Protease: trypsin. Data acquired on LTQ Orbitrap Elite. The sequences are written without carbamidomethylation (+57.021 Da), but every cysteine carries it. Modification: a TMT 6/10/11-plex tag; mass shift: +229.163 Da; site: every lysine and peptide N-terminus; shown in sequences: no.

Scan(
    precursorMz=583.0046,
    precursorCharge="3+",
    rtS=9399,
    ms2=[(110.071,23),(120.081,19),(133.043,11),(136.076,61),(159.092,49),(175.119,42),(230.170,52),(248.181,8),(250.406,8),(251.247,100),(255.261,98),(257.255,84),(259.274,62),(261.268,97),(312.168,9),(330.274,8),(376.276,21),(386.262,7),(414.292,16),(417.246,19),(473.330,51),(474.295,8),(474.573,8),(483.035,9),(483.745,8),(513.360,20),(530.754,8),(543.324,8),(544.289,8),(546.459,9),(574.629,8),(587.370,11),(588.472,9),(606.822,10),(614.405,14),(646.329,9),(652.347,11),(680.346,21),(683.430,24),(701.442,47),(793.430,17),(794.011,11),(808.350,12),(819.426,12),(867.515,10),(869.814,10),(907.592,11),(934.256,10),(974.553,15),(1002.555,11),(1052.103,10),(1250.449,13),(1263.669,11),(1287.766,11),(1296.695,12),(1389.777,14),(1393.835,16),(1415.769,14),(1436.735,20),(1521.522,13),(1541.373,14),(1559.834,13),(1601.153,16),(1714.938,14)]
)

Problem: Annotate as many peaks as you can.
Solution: 376.276 = y1 | 473.330 = y2 | 587.370 = y3 | 414.292 = b2 | 513.360 = b3 | 614.405 = b4 | 701.442 = b5 | 974.553 = b7 | 683.430 = b5-H2O | 133.043 = Imm-C(cam) | 159.092 = Imm-W | 230.170 = intact tag

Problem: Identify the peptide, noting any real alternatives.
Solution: LAVTSLCWNPK
Confidence: high

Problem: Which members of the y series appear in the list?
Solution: y1, y2 and y3.

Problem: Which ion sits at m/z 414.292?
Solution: You are looking at b2 at m/z 414.292, which corresponds to the first 2 residues (LA), charge 1+.

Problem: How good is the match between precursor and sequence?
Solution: By calculation the m/z is 583.0041, which means an error of +0.9 ppm.